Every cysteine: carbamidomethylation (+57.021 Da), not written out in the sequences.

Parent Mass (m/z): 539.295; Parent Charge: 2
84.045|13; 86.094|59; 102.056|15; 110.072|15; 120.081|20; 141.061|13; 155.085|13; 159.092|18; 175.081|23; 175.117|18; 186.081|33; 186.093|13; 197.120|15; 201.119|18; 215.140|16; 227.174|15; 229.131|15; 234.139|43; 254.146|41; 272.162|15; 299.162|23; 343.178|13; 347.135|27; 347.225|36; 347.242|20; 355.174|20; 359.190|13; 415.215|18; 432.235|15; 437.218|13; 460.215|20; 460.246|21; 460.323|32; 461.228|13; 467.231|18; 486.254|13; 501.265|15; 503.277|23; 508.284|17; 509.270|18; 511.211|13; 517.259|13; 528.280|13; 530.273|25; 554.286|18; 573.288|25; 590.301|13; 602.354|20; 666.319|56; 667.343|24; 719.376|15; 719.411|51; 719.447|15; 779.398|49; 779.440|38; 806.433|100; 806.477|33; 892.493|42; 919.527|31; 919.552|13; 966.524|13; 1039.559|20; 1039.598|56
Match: TLGLHFHPR
Reliability: 45%
Next best: ANILYAWAR (5%)
Observed mass: 1076.575 Da
Annotation for the leading candidate: imm(L/I) 86.09 | imm(H) 110.07 | imm(F) 120.08 | y1 175.12 | b2 215.14 | b3-H2O 254.15 | b3 272.16 | y7^2 432.24 | b7 806.43

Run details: Species sampled: Homo sapiens. Proteins were cut into peptides with trypsin. Mass spectrometer: TripleTOF 5600.